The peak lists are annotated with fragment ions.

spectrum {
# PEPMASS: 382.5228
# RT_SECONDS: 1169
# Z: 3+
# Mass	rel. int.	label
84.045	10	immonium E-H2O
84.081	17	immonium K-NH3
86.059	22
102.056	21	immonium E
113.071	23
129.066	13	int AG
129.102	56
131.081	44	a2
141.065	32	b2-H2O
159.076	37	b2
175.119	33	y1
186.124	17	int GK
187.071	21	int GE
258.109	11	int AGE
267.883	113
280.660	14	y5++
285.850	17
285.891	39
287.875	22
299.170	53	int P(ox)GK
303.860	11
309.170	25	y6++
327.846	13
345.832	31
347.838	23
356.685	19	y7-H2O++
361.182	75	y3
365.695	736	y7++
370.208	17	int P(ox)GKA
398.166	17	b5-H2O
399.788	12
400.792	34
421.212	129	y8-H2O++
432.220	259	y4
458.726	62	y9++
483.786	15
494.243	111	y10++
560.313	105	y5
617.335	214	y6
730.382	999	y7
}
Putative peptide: GTAGEP(ox)GKAGER
How sure: 90%
Formula: C45H76N16O19; Calculated mass: 1144.5473 Da; Error: -0.6 ppm; Explained intensity: 88%; Bond coverage: 8 of 11; Source protein: Collagen alpha-1(I) chain (Col1a1, P11087); Measured neutral mass: 1144.547 Da; Order not fixed by the main ion series: G1-T2, G4-E5, G10-E11

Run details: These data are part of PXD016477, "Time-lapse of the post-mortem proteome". The sample derives from Mus musculus. Experimental condition: strain: CBB6F1; material: mandible (dentary); genotype: wild type; treatment: post-mortem at 21 °C; time: 24 h post-mortem. Protease: trypsin. Data acquired on Q Exactive.